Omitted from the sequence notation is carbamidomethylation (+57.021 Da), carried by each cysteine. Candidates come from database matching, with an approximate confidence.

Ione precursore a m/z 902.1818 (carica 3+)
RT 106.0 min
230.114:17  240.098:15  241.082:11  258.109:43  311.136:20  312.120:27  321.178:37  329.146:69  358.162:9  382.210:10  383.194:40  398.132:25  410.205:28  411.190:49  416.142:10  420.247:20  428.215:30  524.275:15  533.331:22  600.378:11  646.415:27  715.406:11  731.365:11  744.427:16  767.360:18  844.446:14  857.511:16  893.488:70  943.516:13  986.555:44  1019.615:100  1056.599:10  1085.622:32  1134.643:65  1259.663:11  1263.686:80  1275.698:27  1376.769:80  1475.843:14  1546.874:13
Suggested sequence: LTKPLIAAVEGPAIAGGTEILQGTDIR
How sure: toss-up
Observed mass: 2703.524 Da
Identified fragments:
1019.615  b(10)-NH3
1259.663  y(12)
Likely interfering peptide: QEAVLEDPYILLVSSK (2+), giving b(2) 258.109, y(3) 321.178, b(3) 329.146, y(4) 420.247, b(4) 428.215, y(5) 533.331, y(6) 646.415, y(10) 1134.643, y(11) 1263.686, y(12) 1376.769, y(13) 1475.843, y(14) 1546.874

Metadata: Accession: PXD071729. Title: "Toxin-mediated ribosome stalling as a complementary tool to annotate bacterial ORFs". The material is from Mycobacterium tuberculosis H37Rv. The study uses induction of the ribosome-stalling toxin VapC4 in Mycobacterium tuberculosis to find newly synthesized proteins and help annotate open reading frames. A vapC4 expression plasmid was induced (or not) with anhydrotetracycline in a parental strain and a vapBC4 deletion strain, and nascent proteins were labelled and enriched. Proteolytic enzyme: trypsin. Acquisition instrument: Orbitrap Eclipse.